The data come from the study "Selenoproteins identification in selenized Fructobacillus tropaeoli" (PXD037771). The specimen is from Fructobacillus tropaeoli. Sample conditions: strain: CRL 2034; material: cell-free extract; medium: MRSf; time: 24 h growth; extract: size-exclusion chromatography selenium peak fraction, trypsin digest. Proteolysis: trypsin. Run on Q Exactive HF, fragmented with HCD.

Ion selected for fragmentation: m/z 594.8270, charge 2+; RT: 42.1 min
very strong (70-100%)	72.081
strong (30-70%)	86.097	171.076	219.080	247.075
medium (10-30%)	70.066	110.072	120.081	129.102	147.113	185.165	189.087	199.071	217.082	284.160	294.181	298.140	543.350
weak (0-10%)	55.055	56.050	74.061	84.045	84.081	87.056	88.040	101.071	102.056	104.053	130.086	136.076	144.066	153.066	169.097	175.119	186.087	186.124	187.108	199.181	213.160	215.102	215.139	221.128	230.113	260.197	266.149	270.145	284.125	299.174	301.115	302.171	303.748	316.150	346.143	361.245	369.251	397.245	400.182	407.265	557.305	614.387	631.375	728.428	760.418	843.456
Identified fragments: y1 +K 147.11, y2 +L 260.20, y3 +T 361.25, y6 +GNV 631.38, y7 +E 760.42, b2 +DT 217.08, b3 +V 316.15, y1-H2O 129.10, y1-NH3 130.09, b2-H2O 199.07, b3-H2O 298.14, a1 88.04, a2 189.09, int EGN 301.12, int EGNV 400.18, immonium V 72.08, immonium T 74.06, immonium E-H2O 84.05, immonium K-NH3 84.08, immonium L/I 86.10, immonium N 87.06, immonium E 102.06
Hits:
* DTVIEGNVTLK (confidence 0.99)
Elemental formula: C51H89N13O19 | Monoisotopic mass: 1187.6398 Da | Error: -0.3 ppm | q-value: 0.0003 | Protein match: Bifunctional protein GlmU (glmU, A0ABN9YRC3) | Taxon: Fructobacillus tropaeoli | Order not fixed by the main ion series: D1-T2, G6-V8
Probably mixed in: DMVDNAPSVIK/2 at m/z 594.80, with b2 247.08, b3 346.14, y5 543.35, y6 614.39, y7 728.43, y8 843.46